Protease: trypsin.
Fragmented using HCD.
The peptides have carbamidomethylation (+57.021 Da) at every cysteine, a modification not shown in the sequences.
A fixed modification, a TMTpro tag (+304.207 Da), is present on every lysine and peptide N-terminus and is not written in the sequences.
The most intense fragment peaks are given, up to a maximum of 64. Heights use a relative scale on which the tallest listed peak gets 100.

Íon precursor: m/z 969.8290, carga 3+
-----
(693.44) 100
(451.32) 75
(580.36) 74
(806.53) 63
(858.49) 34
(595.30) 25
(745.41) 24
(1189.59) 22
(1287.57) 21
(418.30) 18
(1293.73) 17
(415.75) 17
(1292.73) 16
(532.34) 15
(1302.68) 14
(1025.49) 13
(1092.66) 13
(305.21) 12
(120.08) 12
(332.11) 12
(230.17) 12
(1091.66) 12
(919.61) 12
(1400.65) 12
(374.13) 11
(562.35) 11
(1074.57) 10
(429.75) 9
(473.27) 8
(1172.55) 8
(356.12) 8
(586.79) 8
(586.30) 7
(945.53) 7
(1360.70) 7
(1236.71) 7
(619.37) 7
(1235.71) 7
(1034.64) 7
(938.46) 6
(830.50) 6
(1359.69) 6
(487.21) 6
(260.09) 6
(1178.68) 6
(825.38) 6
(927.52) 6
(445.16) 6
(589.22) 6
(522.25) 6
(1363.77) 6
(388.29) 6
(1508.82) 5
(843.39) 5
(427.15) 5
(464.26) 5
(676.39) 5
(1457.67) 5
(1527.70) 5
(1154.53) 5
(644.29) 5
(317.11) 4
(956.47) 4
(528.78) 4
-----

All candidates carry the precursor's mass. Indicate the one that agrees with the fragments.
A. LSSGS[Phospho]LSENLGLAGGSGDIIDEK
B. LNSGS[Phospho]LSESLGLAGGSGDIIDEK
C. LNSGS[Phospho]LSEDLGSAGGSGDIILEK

Candidate C, LNSGS[Phospho]LSEDLGSAGGSGDIILEK.

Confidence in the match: fairly high
Other contenders: LNS[Phospho]GSLSEDLGSAGGSGDIILEK, very low
Fragment ions under the best match: 260.09 internal-SGD | 305.21 tag ion | 317.11 internal-GSGD | 332.11 internal-SED | 418.30 b1 | 451.32 y1 | 532.34 b2 | 562.35 y2-H2O | 580.36 y2 | 619.37 b3 | 676.39 b4 | 693.44 y3 | 745.41 b5-H3PO4 | 806.53 y4 | 825.38 b5-H2O | 843.39 b5 | 858.49 b6-H3PO4 | 919.61 y5 | 938.46 b6-H2O | 945.53 b7-H3PO4 | 956.47 b6 | 1025.49 b7-H2O | 1034.64 y6 | 1074.57 b8-H3PO4 | 1091.66 y7 | 1092.66 y7 M+1 | 1154.53 b8-H2O | 1172.55 b8 | 1178.68 y8 | 1189.59 b9-H3PO4 | 1235.71 y9 | 1236.71 y9 M+1 | 1287.57 b9 | 1292.73 y10 | 1293.73 y10 M+1 | 1302.68 b10-H3PO4 | 1359.69 b11-H3PO4 | 1360.70 b11-H3PO4 M+1 | 1363.77 y11 | 1400.65 b10 | 1457.67 b11